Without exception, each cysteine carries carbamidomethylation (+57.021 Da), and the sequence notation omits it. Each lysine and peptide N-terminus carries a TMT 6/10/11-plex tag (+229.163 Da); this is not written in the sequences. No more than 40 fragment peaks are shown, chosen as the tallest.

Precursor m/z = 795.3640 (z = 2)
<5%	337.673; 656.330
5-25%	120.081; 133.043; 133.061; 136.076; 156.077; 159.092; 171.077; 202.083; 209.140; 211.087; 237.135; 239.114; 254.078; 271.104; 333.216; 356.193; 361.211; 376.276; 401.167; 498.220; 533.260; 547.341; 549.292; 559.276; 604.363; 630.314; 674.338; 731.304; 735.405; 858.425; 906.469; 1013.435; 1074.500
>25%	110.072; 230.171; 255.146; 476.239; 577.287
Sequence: MDTPPSTN[+0.9840]CTHV
Certainty: 0.99
Next best: none close
Theoretical neutral mass: 1588.7064 Da
Intensity explained: 73%
Bond coverage: 8 of 11
Source protein: Galanin receptor type 1 (Galr1, P56479)
Protein positions: 337-348
Taxon: Mus musculus
Ions assigned: 110.072 [imm(H)], 133.043 [imm(C(cam))], 230.171 [whole tag], 237.135 [y2-H2O], 239.114 [internal TH], 255.146 [y2], 333.216 [a1], 356.193 [y3], 361.211 [b1], 401.167 [y7-H2O 2+], 476.239 [b2], 498.220 [y4-H2O], 549.292 [a3], 559.276 [b3-H2O], 577.287 [b3], 656.330 [b4-H2O], 674.338 [b4], 858.425 [b6], 1013.435 [y9], 1074.500 [b8]

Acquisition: The sample material stems from Mus musculus. The sample: strain: C57BL/6J; material: pancreatic islets.